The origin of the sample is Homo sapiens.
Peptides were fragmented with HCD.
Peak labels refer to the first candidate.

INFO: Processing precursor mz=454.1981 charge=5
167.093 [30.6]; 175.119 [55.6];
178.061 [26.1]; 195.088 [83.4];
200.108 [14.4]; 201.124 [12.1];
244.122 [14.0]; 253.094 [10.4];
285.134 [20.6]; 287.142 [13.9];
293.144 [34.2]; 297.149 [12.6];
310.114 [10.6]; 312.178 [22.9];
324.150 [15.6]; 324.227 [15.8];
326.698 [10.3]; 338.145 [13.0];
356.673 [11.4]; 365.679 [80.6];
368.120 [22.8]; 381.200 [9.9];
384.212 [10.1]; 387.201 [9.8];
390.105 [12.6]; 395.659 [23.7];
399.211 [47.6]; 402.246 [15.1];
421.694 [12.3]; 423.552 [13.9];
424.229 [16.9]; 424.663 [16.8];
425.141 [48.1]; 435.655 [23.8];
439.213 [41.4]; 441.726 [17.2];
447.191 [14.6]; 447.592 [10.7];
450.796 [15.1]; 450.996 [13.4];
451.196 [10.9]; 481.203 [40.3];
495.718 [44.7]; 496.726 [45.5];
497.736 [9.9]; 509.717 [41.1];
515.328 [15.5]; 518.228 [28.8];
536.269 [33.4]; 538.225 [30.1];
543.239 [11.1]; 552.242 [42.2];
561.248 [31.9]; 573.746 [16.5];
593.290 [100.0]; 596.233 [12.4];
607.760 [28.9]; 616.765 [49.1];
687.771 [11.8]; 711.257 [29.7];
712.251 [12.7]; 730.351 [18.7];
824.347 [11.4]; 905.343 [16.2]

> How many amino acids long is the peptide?
19 amino acid residues.

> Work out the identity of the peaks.
167.09	a2
175.12	y1
195.09	b2
200.11	y3^2+
244.12	y6^3+
253.09	int HD
285.13	int FH
293.14	y7^3+
297.15	y5^2+
310.11	b3
312.18	y2
338.15	b6^2+
356.67	y6-18^2+
365.68	y6^2+
368.12	int HDD
381.20	y3-18
395.66	b7^2+
399.21	y3
425.14	b4
439.21	y7^2+
450.80	p-17^5+
451.00	p-17^5+ M+1
451.20	p-17^5+ M+2
481.20	int HDDL
496.73	y8^2+
509.72	b9^2+
536.27	y4
538.23	b5
552.24	y9-18^2+
561.25	y9^2+
573.75	b10^2+
593.29	y5
616.77	y10-17^2+
730.35	y6
905.34	b8

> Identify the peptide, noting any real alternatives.
GHDDLHDDLQEDFHGHSHR
ID confidence: 0.99

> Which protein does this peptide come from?
Zinc transporter SLC39A7 (SLC39A7, Q92504), residues 30 to 48.